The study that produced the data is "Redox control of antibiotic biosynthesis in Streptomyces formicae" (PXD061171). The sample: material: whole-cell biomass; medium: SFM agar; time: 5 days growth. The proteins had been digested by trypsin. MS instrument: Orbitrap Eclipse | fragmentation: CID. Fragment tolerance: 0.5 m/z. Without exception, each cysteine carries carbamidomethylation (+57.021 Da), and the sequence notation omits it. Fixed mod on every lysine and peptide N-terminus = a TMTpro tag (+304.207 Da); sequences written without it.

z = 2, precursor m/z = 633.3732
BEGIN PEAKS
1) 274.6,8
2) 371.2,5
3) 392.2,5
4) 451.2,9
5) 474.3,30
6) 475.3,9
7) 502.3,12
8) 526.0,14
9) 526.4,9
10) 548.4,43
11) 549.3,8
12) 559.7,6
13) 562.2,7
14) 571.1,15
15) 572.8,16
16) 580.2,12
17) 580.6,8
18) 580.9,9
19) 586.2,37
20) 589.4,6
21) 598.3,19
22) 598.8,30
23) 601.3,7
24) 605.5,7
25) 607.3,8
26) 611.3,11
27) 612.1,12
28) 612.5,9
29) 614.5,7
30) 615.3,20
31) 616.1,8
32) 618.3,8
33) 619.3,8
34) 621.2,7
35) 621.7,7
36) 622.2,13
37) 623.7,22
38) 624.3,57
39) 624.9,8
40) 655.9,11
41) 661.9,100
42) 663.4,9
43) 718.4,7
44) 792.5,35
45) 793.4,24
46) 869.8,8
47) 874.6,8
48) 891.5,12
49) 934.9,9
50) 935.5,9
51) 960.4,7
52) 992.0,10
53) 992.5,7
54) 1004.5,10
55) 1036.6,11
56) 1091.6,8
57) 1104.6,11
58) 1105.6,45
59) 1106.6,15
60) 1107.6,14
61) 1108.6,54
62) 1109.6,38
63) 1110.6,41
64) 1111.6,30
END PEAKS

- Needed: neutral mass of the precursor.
  Taking the proton mass 1.00728 off the m/z and then multiplying by 2 gives 1264.732 Da.

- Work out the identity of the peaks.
  474.3: y(4)
874.6: y(8)
392.2: b(1) +S
663.4: b(4) +TVA
792.5: b(5) +E
891.5: b(6) +V
1004.5: b(7) +I
1091.6: b(8) +S
624.3: precursor-H2O(2+)

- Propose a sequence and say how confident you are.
  STVAEVISR
Conf.: 0.99

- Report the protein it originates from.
  Transcriptional regulator, MarR family (KY5_7045, A0A291QKS4), residues 64 to 72.

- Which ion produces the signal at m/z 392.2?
  Assignment for m/z 392.2: b(1), i.e. the first residue (S), charge 1+.

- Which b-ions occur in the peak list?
  b1, b4, b5, b6, b7 and b8.

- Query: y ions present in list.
  y4 and y8.